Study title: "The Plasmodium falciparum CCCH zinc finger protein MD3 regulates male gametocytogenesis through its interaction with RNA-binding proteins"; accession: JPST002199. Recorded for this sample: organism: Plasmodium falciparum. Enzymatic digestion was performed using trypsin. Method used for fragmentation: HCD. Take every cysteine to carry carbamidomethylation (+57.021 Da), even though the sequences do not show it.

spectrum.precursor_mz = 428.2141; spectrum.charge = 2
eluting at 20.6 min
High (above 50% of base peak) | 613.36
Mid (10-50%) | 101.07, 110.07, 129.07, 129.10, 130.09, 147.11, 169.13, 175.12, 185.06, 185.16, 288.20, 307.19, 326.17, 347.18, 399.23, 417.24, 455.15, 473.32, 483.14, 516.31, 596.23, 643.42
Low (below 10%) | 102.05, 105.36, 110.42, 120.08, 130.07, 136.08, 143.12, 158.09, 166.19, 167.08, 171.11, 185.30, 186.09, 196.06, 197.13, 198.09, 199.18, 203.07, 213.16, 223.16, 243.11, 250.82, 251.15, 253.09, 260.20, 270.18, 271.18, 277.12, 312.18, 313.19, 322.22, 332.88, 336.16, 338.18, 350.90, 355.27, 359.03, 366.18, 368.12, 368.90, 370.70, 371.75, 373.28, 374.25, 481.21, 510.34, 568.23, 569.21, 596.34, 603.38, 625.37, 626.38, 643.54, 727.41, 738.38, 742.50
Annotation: 147.11 (y1 +K) | 260.20 (y2 +I) | 373.28 (y3 +I) | 253.09 (b2 +HD) | 368.12 (b3 +D) | 483.14 (b4 +D) | 596.23 (b5 +I) | 129.10 (y1-H2O) | 130.09 (y1-NH3) | 455.15 (a4) | 568.23 (a5) | 110.07 (immonium H)
Top hit: HDDDIIK
How sure: 45%
Competing matches: HDDDILK (confidence 45%)